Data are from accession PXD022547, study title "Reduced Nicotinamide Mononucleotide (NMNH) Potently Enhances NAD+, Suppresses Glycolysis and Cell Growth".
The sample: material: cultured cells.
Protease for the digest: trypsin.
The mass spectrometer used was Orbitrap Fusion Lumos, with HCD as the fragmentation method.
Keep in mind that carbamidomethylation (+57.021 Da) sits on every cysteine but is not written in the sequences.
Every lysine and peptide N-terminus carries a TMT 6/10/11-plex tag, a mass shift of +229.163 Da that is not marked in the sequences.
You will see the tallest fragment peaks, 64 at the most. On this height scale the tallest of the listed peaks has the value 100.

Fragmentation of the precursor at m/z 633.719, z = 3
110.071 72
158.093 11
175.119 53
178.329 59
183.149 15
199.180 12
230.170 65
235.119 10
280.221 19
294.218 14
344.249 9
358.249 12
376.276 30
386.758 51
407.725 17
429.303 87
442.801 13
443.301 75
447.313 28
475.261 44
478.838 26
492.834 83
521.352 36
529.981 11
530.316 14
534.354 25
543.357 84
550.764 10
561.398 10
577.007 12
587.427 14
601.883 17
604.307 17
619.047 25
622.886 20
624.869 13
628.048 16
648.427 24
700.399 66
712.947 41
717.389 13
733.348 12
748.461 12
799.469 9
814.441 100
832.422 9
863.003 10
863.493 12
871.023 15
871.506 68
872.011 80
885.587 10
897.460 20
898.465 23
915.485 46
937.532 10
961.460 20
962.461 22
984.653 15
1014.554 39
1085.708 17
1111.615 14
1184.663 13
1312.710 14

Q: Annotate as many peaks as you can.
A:
175.119: y1 +R
475.261: y4 +AQT
604.307: y5 +E
717.389: y6 +I
814.441: y7 +P
407.725: y7++
915.485: y8 +T
1014.554: y9 +V
1184.663: y11 +GI
1312.710: y12 +Q
587.427: b1 +K
294.218: b1++
358.249: b2++ +Q
386.758: b3++ +G
885.587: b4 +I
443.301: b4++
984.653: b5 +V
492.834: b5++
1085.708: b6 +T
543.357: b6++
648.427: b8++ +PI
712.947: b9++ +E
748.461: b10++ +A
158.093: y1-NH3
898.465: y8-NH3
534.354: b6-H2O++
628.048: precursor-NH3+++
230.170: intact tag

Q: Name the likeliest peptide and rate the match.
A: KQGIVTPIEAQTR
Probability correct: 99%
Alternatives: nothing close